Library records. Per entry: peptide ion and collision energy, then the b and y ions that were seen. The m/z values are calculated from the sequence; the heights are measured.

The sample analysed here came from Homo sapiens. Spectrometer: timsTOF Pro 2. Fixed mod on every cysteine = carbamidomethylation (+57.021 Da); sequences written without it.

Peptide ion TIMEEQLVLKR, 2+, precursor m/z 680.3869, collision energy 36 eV
215.139 25 b2
303.214 57 y2
346.180 10 b3
416.298 79 y3
475.222 59 b4
515.366 40 y4
604.265 19 b5
628.450 48 y5
732.323 55 b6
756.509 72 y6
845.407 9 b7
885.552 100 y7
1014.594 48 y8
1145.635 84 y9

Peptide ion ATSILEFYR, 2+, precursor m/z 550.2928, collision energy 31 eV
338.182 59 y2
485.251 44 y3
614.293 85 y4
727.377 100 y5
840.461 35 y6
927.493 40 y7

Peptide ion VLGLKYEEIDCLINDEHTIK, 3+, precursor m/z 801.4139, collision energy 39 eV
270.181 26 b3
361.245 24 y3
428.712 100 y7²⁺
485.254 34 y8²⁺
498.303 28 y4
511.360 38 b5
541.796 59 y9²⁺
580.814 31 b10²⁺
621.811 47 y10²⁺
627.346 38 y5
660.829 26 b11²⁺
674.424 61 b6
679.324 79 y11²⁺
742.373 21 y6
803.466 38 b7
856.416 60 y7
932.509 37 b8
946.441 43 y15²⁺
969.500 44 y8
1010.488 66 y16²⁺
1045.593 10 b9
1067.030 9 y17²⁺
1082.584 25 y9
1095.541 40 y18²⁺
1160.620 19 b10
1242.615 32 y10
1320.650 10 b11
1357.642 59 y11
1433.734 19 b12

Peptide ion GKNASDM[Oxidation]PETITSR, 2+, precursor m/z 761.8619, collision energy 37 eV
300.167 88 b3
363.199 77 y3
371.204 77 b4
458.236 27 b5
476.283 27 y4
573.263 100 b6
577.330 34 y5
720.298 14 b7
803.426 60 y7
950.461 38 y8
1152.520 14 y10
1160.525 48 b11
1261.573 100 b12

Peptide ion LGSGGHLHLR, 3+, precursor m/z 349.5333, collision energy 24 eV
288.203 13 y2
338.206 31 y5²⁺
366.717 33 y6²⁺
395.228 12 y7²⁺
425.262 100 y3
438.744 29 y8²⁺
509.247 5 b6
538.346 71 y4
675.405 33 y5
732.426 5 y6
789.448 12 y7

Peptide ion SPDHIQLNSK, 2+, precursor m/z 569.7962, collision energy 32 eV
300.119 35 b3
348.188 29 y3
437.178 61 b4
461.272 61 y4
550.262 100 b5
589.330 31 y5
678.321 14 b6
702.414 80 y6
791.405 41 b7
839.473 32 y7
905.448 15 b8
954.500 73 y8

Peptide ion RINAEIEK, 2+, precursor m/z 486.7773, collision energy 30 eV
270.192 7 b2
276.155 10 y2
384.235 29 b3
389.239 7 y3
455.272 15 b4
584.315 100 b5
697.399 29 b6
703.362 8 y6
816.446 3 y7
826.442 13 b7

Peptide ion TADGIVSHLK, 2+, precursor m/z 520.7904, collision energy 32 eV
260.197 4 y2
288.119 20 b3
345.140 26 b4
397.256 50 y3
458.225 32 b5
484.288 77 y4
557.293 21 b6
583.356 100 y5
644.325 4 b7
696.440 13 y6
753.462 62 y7
781.384 20 b8
868.489 41 y8
939.526 9 y9

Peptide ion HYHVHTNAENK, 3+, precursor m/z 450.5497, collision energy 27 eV
261.156 46 y2
288.143 34 y5²⁺
301.130 71 b2
337.662 60 b5²⁺
388.185 74 b6²⁺
390.198 38 y3
407.196 53 y7²⁺
438.188 24 b3
445.207 100 b7²⁺
456.730 43 y8²⁺
461.235 32 y4
480.725 57 b8²⁺
525.260 99 y9²⁺
537.257 10 b4
545.247 55 b9²⁺
575.278 33 y5
676.326 62 y6
813.385 58 y7
912.453 75 y8